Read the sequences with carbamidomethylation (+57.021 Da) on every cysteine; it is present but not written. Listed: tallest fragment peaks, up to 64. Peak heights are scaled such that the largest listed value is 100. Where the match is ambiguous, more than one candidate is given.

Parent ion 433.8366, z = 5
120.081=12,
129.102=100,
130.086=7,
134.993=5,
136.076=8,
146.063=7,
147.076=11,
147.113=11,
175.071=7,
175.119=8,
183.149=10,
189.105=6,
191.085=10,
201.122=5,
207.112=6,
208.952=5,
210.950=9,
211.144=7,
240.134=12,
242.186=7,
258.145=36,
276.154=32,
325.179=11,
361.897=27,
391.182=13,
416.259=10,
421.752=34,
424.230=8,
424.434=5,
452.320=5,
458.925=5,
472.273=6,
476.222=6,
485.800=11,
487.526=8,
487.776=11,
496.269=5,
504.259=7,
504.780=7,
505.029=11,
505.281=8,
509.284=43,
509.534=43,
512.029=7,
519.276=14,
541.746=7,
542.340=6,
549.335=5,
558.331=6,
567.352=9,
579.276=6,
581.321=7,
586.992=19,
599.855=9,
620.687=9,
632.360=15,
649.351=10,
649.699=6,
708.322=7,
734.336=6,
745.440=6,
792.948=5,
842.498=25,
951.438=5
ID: MSSFKEEKDIKPIIKDEK
P(correct): 0.99
Calculated mass: 2164.1450 Da | Precursor error: +0.8 ppm | Intensity explained: 51% | Bonds covered: 13 of 17 | Protein match: Scaffold attachment factor B2 (SAFB2, Q14151) | Location: 381-398 | Organism: Homo sapiens | Measured neutral mass: 2164.147 Da
Annotated peaks: immonium F 120.081; y1-H2O+ 129.102; y1-NH3+ 130.086; y1+ 147.113; a2+ 191.085; y2-H2O+ 258.145; y2+ 276.154; y9+++ 361.897; y3+ 391.182; y7++ 421.752; int(IKPI) 452.320; y8++ 485.800; y4+ 519.276; b9++ 541.746; y9++ 542.340; int(PIIKD) 567.352; y10++ 599.855; y15+++ 620.687; y5+ 632.360; y16+++ 649.699; y6+ 745.440; y13++ 792.948; y7+ 842.498

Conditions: The sample comes from Homo sapiens. The sample was digested using trypsin. The method of fragmentation was HCD.